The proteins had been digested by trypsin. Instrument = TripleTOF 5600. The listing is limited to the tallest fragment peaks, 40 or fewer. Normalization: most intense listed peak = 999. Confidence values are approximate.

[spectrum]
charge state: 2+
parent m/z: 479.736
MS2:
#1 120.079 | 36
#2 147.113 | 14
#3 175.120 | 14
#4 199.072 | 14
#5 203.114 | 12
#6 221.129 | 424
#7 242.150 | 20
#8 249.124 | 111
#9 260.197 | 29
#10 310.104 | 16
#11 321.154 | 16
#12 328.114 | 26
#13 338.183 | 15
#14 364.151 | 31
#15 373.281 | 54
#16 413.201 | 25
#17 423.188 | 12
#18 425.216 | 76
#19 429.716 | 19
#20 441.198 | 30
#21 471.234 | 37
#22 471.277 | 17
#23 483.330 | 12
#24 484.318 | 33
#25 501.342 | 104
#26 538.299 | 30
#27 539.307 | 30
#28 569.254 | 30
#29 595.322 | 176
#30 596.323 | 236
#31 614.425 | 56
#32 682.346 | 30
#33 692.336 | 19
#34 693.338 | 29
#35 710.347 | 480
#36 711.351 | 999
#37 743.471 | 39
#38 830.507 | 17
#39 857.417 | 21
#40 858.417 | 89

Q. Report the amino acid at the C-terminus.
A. Arginine, symbol R.

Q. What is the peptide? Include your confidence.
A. TFDGLSYR (0.99)

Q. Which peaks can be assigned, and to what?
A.
mz,ion
710.347,y6
221.129,a2
595.322,y5
249.124,b2
425.216,y3
120.079,imm(F)
364.151,b3
538.299,y4
857.417,y7
692.336,y6-H2O
321.154,y2-NH3
338.183,y2
175.120,y1

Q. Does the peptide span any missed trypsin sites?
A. The peptide contains none.

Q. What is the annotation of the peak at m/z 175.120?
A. The signal at m/z 175.120 corresponds to y1, namely the last residue (R), charge 1+.